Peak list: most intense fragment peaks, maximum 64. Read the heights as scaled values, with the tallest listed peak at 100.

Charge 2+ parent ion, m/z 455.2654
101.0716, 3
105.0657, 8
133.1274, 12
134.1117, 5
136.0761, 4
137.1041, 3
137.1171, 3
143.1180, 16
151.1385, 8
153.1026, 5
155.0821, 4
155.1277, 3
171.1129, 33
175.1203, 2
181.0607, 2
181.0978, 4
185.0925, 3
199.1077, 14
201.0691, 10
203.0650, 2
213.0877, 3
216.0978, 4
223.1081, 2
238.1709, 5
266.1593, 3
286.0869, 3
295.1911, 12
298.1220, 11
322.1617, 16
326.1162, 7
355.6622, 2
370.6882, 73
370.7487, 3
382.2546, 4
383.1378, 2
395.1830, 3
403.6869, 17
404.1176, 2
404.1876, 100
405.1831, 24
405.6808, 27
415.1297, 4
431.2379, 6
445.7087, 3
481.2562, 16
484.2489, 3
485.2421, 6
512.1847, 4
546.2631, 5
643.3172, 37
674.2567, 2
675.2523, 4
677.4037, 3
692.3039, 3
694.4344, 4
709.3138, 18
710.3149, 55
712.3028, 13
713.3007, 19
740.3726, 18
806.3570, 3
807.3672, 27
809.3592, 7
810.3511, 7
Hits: no peptide assigned
Measured neutral mass: 908.516 Da

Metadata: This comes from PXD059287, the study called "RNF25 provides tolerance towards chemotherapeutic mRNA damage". The origin of the sample is Homo sapiens. Experimental condition: strain: HAP1; material: cells; dose: 5 µM; time: 4 hours; extract: diGly (ubiquitin remnant) peptide enrichment. The peptides come from proteins digested with trypsin. Instrument used: Q Exactive Plus. Fragmentation used: HCD.